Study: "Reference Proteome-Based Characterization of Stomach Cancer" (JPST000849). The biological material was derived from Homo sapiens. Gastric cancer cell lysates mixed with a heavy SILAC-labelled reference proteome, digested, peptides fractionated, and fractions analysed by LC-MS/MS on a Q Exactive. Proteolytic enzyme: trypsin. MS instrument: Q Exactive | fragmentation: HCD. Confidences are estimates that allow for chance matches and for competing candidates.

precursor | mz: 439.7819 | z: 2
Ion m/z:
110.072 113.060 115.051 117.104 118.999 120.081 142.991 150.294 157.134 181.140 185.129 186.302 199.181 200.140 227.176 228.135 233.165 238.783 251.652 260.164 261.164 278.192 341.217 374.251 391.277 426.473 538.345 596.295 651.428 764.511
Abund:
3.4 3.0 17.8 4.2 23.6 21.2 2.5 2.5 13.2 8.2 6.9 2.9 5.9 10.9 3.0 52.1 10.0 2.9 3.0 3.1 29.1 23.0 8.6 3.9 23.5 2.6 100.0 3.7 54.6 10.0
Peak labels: y4 at 538.345 | y5 at 651.428 | b3 at 228.135 | y2-17 at 261.164 | y2 at 278.192 | immonium F at 120.081 | b2 at 115.051 | a3 at 200.140 | y6 at 764.511 | b4 at 341.217 | y1 at 181.140 | internal IL-28 at 199.181 | y6-17^2 at 374.251 | internal IL at 227.176
Top hit: GGILLFPR(+6.02)
Posterior probability: 0.70
Other candidates: none found
Measured neutral mass: 877.549 Da